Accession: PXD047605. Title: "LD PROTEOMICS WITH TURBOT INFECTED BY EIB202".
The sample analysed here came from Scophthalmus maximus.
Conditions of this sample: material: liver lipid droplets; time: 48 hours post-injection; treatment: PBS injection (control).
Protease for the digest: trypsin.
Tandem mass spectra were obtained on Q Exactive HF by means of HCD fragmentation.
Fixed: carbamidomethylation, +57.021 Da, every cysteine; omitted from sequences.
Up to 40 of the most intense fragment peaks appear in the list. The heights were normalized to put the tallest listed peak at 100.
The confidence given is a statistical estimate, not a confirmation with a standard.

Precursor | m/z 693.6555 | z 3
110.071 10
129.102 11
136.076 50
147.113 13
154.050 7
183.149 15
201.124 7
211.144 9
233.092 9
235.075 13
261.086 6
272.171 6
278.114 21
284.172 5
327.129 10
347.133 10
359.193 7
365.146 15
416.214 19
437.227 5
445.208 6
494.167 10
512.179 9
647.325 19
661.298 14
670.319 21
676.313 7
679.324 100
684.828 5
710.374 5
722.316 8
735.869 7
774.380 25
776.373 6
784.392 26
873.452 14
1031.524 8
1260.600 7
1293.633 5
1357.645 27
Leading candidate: YNSM(ox)PLPGGDGTVLM(ox)ETHK
Confidence: 99%
Mods: oxidation on M4 and oxidation on M15
Calculated monoisotopic mass: 2077.9449 Da
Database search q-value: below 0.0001
Precursor neutral mass: 2077.945 Da
Order not shown by the fragments: Y1-N2, G8-D10, G11-T12, M15-T17
Peaks accounted for:
y1 147.11
y2 284.17
y5 661.30
y6 774.38
y7 873.45
y7 2+ 437.23
y9 1031.52
y12 1260.60
y13 1357.65
y13 2+ 679.32
y14 2+ 735.87
y15 2+ 784.39
b2 278.11
b3 365.15
b4 512.18
b6 722.32
y1-H2O 129.10
y13-CH4SO 2+ 647.33
y13-H2O 2+ 670.32
b2-NH3 261.09
b3-H2O 347.13
b4-H2O 494.17
int(PL-CO) 183.15
int(TV) 201.12
int(PL) 211.14
int(SM(ox)) 235.08
int(PGGD) 327.13
H immonium 110.07
Y immonium 136.08